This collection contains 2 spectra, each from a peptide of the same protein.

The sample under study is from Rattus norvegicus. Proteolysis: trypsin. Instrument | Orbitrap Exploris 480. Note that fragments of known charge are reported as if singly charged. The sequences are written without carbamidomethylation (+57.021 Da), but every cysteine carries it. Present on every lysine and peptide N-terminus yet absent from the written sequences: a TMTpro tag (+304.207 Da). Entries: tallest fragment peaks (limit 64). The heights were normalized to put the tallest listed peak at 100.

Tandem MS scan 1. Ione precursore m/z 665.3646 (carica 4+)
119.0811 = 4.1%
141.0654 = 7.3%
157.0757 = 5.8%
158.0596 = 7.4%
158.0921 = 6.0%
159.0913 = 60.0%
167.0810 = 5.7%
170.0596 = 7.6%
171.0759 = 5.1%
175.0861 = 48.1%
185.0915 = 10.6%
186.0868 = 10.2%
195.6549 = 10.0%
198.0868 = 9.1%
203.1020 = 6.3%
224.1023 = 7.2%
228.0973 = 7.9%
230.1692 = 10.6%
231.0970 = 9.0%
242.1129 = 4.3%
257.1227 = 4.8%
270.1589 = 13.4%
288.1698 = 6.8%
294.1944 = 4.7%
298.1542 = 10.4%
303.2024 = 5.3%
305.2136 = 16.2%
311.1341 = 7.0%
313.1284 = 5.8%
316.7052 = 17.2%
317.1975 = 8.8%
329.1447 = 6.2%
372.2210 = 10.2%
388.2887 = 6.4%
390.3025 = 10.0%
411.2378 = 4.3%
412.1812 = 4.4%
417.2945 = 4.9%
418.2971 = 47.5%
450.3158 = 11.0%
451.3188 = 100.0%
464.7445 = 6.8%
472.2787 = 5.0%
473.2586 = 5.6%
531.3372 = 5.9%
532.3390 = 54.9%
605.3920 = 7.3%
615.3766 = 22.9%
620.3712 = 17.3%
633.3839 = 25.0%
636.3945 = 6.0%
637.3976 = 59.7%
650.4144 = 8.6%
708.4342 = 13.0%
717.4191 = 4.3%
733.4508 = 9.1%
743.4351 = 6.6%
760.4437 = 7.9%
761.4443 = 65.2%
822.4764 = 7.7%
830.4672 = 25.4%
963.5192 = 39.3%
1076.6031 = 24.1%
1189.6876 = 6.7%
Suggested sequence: INTQW(+15.99)LLTSGTTEANAWK (confidence 90%)
Assignments: y1 451.32, b4 761.44, W immonium 159.09, y2 637.40, b2 532.34, b1 418.30, b5 963.52, b3 633.38, b6 1076.60, b3-H2O 615.38, y2-NH3 620.37, tag ion 305.21, y3 708.43, internal-TT-H2O 185.09, internal-AN 186.09, a1 390.30, a4 733.45, internal-TE 231.10, y4 822.48, a3 605.39, b7 1189.69, b4-H2O 743.44, internal-TT 203.10, internal-AN-CO 158.09, internal-ANA 257.12

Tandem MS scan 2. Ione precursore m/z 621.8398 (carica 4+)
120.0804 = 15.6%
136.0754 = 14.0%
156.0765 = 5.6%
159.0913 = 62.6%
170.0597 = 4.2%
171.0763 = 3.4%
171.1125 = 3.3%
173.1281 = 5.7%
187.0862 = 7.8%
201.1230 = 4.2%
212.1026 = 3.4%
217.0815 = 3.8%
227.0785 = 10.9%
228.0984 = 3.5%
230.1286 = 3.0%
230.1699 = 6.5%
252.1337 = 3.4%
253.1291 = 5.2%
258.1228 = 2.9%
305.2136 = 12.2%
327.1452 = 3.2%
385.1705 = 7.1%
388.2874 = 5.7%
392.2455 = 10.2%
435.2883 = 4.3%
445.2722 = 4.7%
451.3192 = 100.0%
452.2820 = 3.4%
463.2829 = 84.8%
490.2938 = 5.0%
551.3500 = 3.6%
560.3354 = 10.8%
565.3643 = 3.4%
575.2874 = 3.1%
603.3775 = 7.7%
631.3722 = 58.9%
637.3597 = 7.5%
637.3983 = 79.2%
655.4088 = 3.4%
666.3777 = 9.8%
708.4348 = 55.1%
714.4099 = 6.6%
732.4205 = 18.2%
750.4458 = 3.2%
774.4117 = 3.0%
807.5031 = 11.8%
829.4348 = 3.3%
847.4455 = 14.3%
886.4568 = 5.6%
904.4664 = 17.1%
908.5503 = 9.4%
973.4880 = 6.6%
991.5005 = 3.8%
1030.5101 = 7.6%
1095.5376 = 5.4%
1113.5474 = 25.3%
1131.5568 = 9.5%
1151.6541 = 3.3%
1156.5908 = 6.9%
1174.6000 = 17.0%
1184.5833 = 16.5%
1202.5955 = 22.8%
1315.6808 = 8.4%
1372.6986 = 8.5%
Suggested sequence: SAPATDGSGTALGWTVAWK (confidence 99%)
Assignments: y1 451.32, b2 463.28, y2 637.40, W immonium 159.09, b4 631.37, y3 708.43, b11-H2O 1202.60, b5 732.42, b7 904.47, b6 847.45, tag ion 305.21, y4 807.50, b3 560.34, b1 392.25, b10-H2O 1131.56, y5 908.55, b13-H2O 1372.70, b12-H2O 1315.68, a4 603.38, b9-H2O 1030.51, internal-PATD 385.17, b8-H2O 973.49, b5-H2O 714.41, internal-TV-CO 173.13, b7-H2O 886.46, b2-H2O 445.27, a2 435.29, internal-TV 201.12, b8 991.50, internal-TD 217.08, b6-H2O 829.43, y7 1151.65, internal-LG 171.11, internal-AW-CO 230.13, internal-AW 258.12

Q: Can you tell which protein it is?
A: Streptavidin (P22629, Streptomyces avidinii).

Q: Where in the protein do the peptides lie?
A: SAPATDGSGTALGWTVAWK (86-104), INTQWLLTSGTTEANAWK (128-145).

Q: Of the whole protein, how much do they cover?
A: Together they cover 37 out of 183 residues (20%).